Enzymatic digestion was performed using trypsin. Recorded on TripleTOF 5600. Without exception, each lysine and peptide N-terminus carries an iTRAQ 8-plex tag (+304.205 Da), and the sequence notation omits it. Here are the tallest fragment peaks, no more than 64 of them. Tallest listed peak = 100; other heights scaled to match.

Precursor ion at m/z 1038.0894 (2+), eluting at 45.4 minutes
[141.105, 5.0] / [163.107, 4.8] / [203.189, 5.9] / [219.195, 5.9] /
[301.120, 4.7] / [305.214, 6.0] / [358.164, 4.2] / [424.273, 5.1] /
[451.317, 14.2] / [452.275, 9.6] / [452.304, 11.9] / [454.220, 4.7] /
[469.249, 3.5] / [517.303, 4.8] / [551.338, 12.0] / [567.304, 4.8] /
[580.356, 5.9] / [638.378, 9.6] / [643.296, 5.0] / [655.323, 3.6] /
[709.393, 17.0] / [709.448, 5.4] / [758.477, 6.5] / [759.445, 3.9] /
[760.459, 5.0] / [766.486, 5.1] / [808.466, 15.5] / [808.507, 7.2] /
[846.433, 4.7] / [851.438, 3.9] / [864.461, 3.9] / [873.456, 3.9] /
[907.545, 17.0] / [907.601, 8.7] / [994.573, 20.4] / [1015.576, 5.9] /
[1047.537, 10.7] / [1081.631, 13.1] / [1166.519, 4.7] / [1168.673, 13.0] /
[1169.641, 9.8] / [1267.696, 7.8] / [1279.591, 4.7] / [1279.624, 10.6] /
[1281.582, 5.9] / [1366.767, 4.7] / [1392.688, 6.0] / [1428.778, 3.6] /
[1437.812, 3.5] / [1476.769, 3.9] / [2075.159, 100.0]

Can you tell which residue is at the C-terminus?
The residue is lysine (K).

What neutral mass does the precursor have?
That works out to 2074.164 Da: (m/z − 1.00728) × 2.

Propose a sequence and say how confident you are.
1. FVSAVVSPFASVEK - 99%

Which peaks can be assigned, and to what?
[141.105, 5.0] unknown / [163.107, 4.8] unknown / [203.189, 5.9] unknown / [219.195, 5.9] unknown /
[301.120, 4.7] unknown / [305.214, 6.0] unknown / [358.164, 4.2] unknown / [424.273, 5.1] unknown /
[451.317, 14.2] y1 / [452.275, 9.6] b1 / [452.304, 11.9] unknown / [454.220, 4.7] unknown /
[469.249, 3.5] unknown / [517.303, 4.8] unknown / [551.338, 12.0] b2 / [567.304, 4.8] unknown /
[580.356, 5.9] y2 / [638.378, 9.6] b3 / [643.296, 5.0] unknown / [655.323, 3.6] unknown /
[709.393, 17.0] unknown / [709.448, 5.4] unknown / [758.477, 6.5] unknown / [759.445, 3.9] unknown /
[760.459, 5.0] unknown / [766.486, 5.1] unknown / [808.466, 15.5] b5 / [808.507, 7.2] unknown /
[846.433, 4.7] unknown / [851.438, 3.9] unknown / [864.461, 3.9] unknown / [873.456, 3.9] unknown /
[907.545, 17.0] b6 / [907.601, 8.7] unknown / [994.573, 20.4] b7 / [1015.576, 5.9] unknown /
[1047.537, 10.7] unknown / [1081.631, 13.1] y7 / [1166.519, 4.7] unknown / [1168.673, 13.0] y8 /
[1169.641, 9.8] unknown / [1267.696, 7.8] y9 / [1279.591, 4.7] unknown / [1279.624, 10.6] unknown /
[1281.582, 5.9] unknown / [1366.767, 4.7] y10 / [1392.688, 6.0] unknown / [1428.778, 3.6] unknown /
[1437.812, 3.5] y11 / [1476.769, 3.9] unknown / [2075.159, 100.0] unknown

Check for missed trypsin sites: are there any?
No site was missed.

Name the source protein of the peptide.
Aminopeptidase (Ahy_A08g038721, A0A445BU74), residues 839 to 852 (shared; other genes: 2).